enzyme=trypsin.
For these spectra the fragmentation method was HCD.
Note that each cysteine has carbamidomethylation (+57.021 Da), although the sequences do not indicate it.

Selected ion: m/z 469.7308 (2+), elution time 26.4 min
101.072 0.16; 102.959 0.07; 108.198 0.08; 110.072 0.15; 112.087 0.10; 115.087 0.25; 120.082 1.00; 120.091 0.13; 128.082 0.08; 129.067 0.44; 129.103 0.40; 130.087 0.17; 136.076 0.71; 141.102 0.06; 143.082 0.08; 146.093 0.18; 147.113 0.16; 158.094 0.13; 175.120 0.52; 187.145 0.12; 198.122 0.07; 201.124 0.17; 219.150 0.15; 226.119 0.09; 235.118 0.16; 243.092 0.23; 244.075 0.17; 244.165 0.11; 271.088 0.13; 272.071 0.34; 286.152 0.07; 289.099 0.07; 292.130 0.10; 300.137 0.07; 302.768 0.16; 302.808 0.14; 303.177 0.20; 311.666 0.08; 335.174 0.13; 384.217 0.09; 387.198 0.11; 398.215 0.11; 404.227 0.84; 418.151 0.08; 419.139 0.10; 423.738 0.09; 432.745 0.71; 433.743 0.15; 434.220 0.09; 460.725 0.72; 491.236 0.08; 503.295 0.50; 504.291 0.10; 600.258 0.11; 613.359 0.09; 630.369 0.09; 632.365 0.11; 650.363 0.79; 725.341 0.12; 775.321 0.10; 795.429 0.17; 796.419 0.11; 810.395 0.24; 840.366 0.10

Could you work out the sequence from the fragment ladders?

Since the precursor at m/z 469.7308 has charge 2+, its neutral mass is 937.447 Da.

Stepping through the y ions from the C-terminus, beginning from water plus a proton (19.018):
y1 175.120: +156.102 = R
y2 303.177: +128.057 = Q
y3 404.227: +101.050 = T
y4 503.295: +99.068 = V
y5 650.363: +147.068 = F
y6 810.395: +160.032 = C(+57.02)
What is left from the last y ion to MH+: 128.06 = Q

Matched to QCFVTQR, 937.444 Da calc.

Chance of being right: 99%
Matched peaks:
- immonium F, 120.082
- y3, 404.227
- y5, 650.363
- prec-H2O²⁺, 460.725
- y1, 175.120
- y4, 503.295
- b2-NH3, 272.071
- y6, 810.395
- y2, 303.177
- int. VT, 201.124
- a1, 101.072
- y1-NH3, 158.094
- b2-H2O, 271.088
- y3-NH3, 387.198
- b3-NH3, 419.139
- immonium R-NH3, 112.087
- b3-H2O, 418.151
- b2, 289.099
- y2-NH3, 286.152